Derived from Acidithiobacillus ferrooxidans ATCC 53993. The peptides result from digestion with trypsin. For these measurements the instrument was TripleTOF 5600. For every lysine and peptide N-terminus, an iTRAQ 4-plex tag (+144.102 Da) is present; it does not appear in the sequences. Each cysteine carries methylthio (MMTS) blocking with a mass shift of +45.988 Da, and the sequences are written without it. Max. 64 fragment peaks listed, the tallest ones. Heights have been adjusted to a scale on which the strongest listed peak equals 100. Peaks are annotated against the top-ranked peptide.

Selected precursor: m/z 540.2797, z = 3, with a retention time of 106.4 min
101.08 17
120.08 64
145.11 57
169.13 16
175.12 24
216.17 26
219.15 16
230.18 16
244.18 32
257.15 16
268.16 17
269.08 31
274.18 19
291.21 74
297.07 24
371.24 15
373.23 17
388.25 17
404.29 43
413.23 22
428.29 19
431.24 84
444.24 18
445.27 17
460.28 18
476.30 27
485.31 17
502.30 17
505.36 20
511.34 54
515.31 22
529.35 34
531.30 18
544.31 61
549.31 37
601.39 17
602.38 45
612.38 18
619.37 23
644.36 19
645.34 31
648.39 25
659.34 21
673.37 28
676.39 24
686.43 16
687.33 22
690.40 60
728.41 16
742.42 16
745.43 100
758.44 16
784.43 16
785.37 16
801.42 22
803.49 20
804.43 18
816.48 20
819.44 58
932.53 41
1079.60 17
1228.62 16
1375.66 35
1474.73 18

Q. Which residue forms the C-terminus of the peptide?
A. Arginine, symbol R.

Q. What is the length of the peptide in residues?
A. Number of residues: 11.

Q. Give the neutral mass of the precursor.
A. 1617.817 Da, obtained as 3 × (m/z − 1.00728).

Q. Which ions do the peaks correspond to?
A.
y1 +R: 175.12
y4 +GKD: 619.37
y5 +A: 690.40
y6 +E: 819.44
y7 +I: 932.53
y8 +F: 1079.60
y10 +FC: 1375.66
b1 +V: 244.18
y5-NH3: 673.37
y6-H2O: 801.42
y8-H2O++: 531.30
Imm-F: 120.08

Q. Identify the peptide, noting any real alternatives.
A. VFCFIEAGKDR
Estimated confidence: 99%

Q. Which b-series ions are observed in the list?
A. b1.

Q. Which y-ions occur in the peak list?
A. y1, y4, y5, y6, y7, y8 and y10.